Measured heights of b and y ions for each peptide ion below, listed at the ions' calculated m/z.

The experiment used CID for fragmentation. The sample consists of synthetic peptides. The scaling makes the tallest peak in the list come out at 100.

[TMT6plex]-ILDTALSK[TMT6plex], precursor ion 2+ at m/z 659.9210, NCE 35
-----
  343.2543,26% <b1>
  376.2757,14% <y1>
  456.3383,16% <b2>
  463.3078,24% <y2>
  571.3653,100% <b3>
  576.3918,18% <y3>
  647.4290,16% <y4>
  672.4130,7% <b4>
  743.4501,17% <b5>
  748.4766,96% <y5>
  856.5341,19% <b6>
  863.5035,29% <y6>
  943.5662,11% <b7>
  976.5876,50% <y7>
-----

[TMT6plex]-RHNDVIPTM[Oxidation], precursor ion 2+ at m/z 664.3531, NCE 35
-----
  267.1009,5% <y2>
  364.1537,45% <y3>
  376.7037,16% <b4(2+)>
  386.2713,3% <b1>
  426.2379,12% <b5(2+)>
  477.2378,6% <y4>
  482.7799,35% <b6(2+)>
  523.3303,2% <b2>
  531.3063,8% <b7(2+)>
  576.3062,2% <y5>
  581.8301,19% <b8(2+)>
  637.3732,3% <b3>
  752.4001,23% <b4>
  851.4685,15% <b5>
  942.4349,1% <y8>
  964.5526,100% <b6>
  1162.6531,1% <b8>
-----

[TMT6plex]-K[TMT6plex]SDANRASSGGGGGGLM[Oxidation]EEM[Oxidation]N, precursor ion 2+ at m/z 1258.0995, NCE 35
-----
  587.4281,9% <b1>
  789.4871,100% <b3>
  915.9948,9% <b16(2+)>
  1054.0338,27% <b18(2+)>
  1118.5551,27% <b19(2+)>
  1130.6682,9% <b6>
  1192.0728,27% <b20(2+)>
  1201.7053,27% <b7>
  1227.4617,27% <y13>
  1726.7119,18% <y18>
-----

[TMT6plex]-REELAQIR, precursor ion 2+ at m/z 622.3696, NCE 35
-----
  175.1190,3% <y1>
  244.1530,1% <y4(2+)>
  288.2030,5% <y2>
  300.6950,2% <y5(2+)>
  379.2239,2% <b4(2+)>
  386.2713,29% <b1>
  414.7425,8% <b5(2+)>
  416.2616,5% <y3>
  478.7718,46% <b6(2+)>
  487.2987,11% <y4>
  515.3139,23% <b2>
  535.3138,47% <b7(2+)>
  600.3828,100% <y5>
  644.3565,34% <b3>
  729.4254,30% <y6>
  757.4406,5% <b4>
  828.4777,10% <b5>
  858.4680,61% <y7>
  956.5363,35% <b6>
  1069.6204,49% <b7>
-----

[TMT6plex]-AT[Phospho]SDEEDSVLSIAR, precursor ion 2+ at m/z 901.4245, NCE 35
-----
  301.2073,6% <b1>
  359.2401,8% <y3>
  373.2320,2% <y7(2+)>
  430.7455,4% <y8(2+)>
  446.2722,8% <y4>
  482.2213,13% <b2>
  495.2667,2% <y9(2+)>
  559.3562,13% <y5>
  569.2534,4% <b3>
  617.3015,10% <y11(2+)>
  658.4246,12% <y6>
  660.8175,6% <y12(2+)>
  684.2803,24% <b4>
  745.4567,74% <y7>
  751.3245,7% <y13(2+)>
  813.3229,14% <b5>
  860.4836,39% <y8>
  942.3655,14% <b6>
  989.5262,17% <y9>
  1057.3925,25% <b7>
  1118.5688,54% <y10>
  1144.4244,13% <b8>
  1233.5957,15% <y11>
  1243.4929,3% <b9>
  1320.6278,100% <y12>
  1356.5769,7% <b10>
  1443.6090,7% <b11>
  1501.6417,4% <y13>
  1627.7301,5% <b13>
-----

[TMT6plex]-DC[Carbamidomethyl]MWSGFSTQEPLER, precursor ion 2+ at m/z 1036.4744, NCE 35
-----
  345.1971,21% <b1>
  417.2456,1% <y3>
  480.2433,3% <y8(2+)>
  505.2278,39% <b2>
  514.2984,100% <y4>
  625.8042,4% <y11(2+)>
  636.2683,49% <b3>
  643.3409,12% <y5>
  771.3995,12% <y6>
  822.3476,54% <b4>
  864.3795,2% <y14(2+)>
  872.4472,23% <y7>
  909.3796,44% <b5>
  959.4792,46% <y8>
  966.4011,30% <b6>
  1106.5476,21% <y9>
  1113.4695,49% <b7>
  1163.5691,60% <y10>
  1200.5016,25% <b8>
  1250.6012,88% <y11>
  1301.5492,12% <b9>
  1429.6078,27% <b10>
  1436.6804,48% <y12>
  1558.6504,91% <b11>
  1567.7209,19% <y13>
  1727.7516,34% <y14>
  1768.7872,4% <b13>
  1897.8298,22% <b14>
-----

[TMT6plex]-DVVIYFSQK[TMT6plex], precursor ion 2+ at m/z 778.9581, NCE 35
-----
  345.1971,56% <b1>
  376.2757,21% <y1>
  444.2656,58% <b2>
  504.3343,13% <y2>
  543.3340,95% <b3>
  591.3663,46% <y3>
  656.4180,75% <b4>
  738.4348,57% <y4>
  819.4814,42% <b5>
  901.4981,100% <y5>
  966.5498,22% <b6>
  1014.5822,71% <y6>
  1053.5818,10% <b7>
  1113.6505,41% <y7>
  1181.6404,5% <b8>
  1212.7190,18% <y8>
-----

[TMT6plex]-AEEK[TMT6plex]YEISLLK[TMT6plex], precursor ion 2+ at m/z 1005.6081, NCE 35
-----
  301.2073,3% <b1>
  376.2757,65% <y1>
  401.7836,6% <y5(2+)>
  430.2499,13% <b2>
  489.3598,42% <y2>
  540.3105,3% <b5(2+)>
  559.2925,25% <b3>
  602.4438,28% <y3>
  604.8318,29% <b6(2+)>
  661.3738,20% <b7(2+)>
  689.4759,82% <y4>
  704.8898,53% <b8(2+)>
  726.4655,73% <y8(2+)>
  761.4319,47% <b9(2+)>
  790.9868,63% <y9(2+)>
  802.5599,70% <y5>
  817.9739,44% <b10(2+)>
  855.5081,49% <y10(2+)>
  916.5504,58% <b4>
  931.6025,35% <y6>
  1079.6138,40% <b5>
  1094.6659,57% <y7>
  1208.6564,100% <b6>
  1321.7404,70% <b7>
  1408.7725,31% <b8>
  1451.9238,25% <y8>
  1521.8564,32% <b9>
  1580.9663,15% <y9>
  1634.9406,66% <b10>
  1710.0089,11% <y10>
-----

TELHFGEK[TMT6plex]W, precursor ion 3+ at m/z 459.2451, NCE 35
-----
  205.0972,13% <y1>
  231.0975,12% <b2>
  281.6812,3% <y2(2+)>
  343.1689,2% <b6(2+)>
  344.1816,2% <b3>
  346.2025,1% <y3(2+)>
  407.6901,9% <b7(2+)>
  448.2474,7% <y5(2+)>
  481.2405,3% <b4>
  516.7769,4% <y6(2+)>
  562.3550,8% <y2>
  573.3189,52% <y7(2+)>
  586.3191,100% <b8(2+)>
  628.3090,1% <b5>
  637.8402,12% <y8(2+)>
  691.3976,2% <y3>
  748.4191,1% <y4>
  814.3730,2% <b7>
  895.4875,2% <y5>
-----

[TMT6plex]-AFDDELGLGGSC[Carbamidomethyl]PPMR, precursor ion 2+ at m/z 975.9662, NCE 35
-----
  301.2073,8% <b1>
  403.2122,1% <y3>
  448.2757,12% <b2>
  500.2650,26% <y4>
  563.3027,74% <b3>
  572.7837,2% <y11(2+)>
  660.2956,11% <y5>
  678.3297,100% <b4>
  747.3276,7% <y6>
  752.3320,1% <y14(2+)>
  804.3491,15% <y7>
  807.3722,38% <b5>
  825.8661,2% <y15(2+)>
  861.3705,49% <y8>
  920.4563,31% <b6>
  977.4777,8% <b7>
  1031.4761,44% <y10>
  1090.5618,25% <b8>
  1144.5602,36% <y11>
  1147.5833,11% <b9>
  1204.6047,5% <b10>
  1273.6028,96% <y12>
  1291.6367,8% <b11>
  1388.6296,70% <y13>
  1451.6674,20% <b12>
  1503.6566,11% <y14>
  1650.7251,18% <y15>
  1776.8135,7% <b15>
-----

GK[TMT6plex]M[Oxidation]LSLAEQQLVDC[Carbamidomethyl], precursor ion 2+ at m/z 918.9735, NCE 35
-----
  294.0754,6% <y2>
  393.1439,6% <y3>
  415.2866,6% <b2>
  506.2279,8% <y4>
  562.3220,6% <b3>
  602.3339,21% <b9(2+)>
  634.2865,17% <y5>
  666.3632,19% <b10(2+)>
  675.4061,15% <b4>
  722.9052,35% <b11(2+)>
  762.3451,23% <y6>
  772.4394,92% <b12(2+)>
  829.9529,100% <b13(2+)>
  875.5222,52% <b6>
  890.4628,31% <y13(2+)>
  891.3876,31% <y7>
  946.5593,23% <b7>
  962.4247,6% <y8>
  1075.5088,25% <y9>
  1162.5409,6% <y10>
  1203.6605,21% <b9>
  1275.6249,2% <y11>
  1331.7190,17% <b10>
  1422.6603,2% <y12>
  1444.8031,12% <b11>
  1543.8716,6% <b12>
  1658.8984,2% <b13>
-----

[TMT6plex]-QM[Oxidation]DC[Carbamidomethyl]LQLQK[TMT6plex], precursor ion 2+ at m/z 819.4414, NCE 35
-----
  376.2757,33% <y1>
  504.3343,17% <y2>
  617.4184,17% <y3>
  620.2911,50% <b3>
  745.4769,17% <y4>
  1018.5917,100% <y6>
  1134.5485,17% <b7>
-----